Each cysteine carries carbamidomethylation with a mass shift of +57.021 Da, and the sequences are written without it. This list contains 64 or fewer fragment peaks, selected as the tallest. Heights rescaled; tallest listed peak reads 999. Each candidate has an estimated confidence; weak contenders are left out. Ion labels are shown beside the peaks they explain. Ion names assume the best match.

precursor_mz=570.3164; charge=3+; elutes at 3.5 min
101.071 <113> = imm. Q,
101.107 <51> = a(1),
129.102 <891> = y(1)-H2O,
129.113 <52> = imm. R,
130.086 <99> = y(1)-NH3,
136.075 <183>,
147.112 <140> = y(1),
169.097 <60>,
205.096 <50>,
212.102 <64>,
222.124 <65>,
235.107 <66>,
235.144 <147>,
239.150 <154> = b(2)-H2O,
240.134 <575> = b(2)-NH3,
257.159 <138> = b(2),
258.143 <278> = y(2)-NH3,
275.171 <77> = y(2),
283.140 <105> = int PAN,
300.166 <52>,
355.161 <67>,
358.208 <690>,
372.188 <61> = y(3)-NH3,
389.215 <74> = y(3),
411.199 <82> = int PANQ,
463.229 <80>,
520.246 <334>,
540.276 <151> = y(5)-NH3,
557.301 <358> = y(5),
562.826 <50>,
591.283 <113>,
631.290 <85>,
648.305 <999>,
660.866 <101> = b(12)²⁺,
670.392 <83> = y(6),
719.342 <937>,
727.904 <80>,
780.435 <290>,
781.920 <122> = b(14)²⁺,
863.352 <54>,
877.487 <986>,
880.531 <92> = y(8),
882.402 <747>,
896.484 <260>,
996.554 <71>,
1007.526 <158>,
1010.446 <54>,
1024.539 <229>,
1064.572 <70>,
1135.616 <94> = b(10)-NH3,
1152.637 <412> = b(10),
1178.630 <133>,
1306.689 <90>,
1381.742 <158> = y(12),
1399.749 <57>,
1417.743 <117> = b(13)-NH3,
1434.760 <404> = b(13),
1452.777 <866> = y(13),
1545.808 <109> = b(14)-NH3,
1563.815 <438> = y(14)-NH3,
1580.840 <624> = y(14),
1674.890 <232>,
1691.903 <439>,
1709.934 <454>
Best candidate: KQAESERPILPANQK [99%]
Chemical formula: C73H125N23O24; Precursor mass error: +0.3 ppm; Explained intensity: 45%; Bond coverage: 9 of 14; Order taken from the database: E4-R7, P8-I9, P11-A12

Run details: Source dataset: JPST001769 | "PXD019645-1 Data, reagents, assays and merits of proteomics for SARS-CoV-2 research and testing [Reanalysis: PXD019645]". The sample was digested using trypsin. Spectrometer: Orbitrap Fusion Lumos.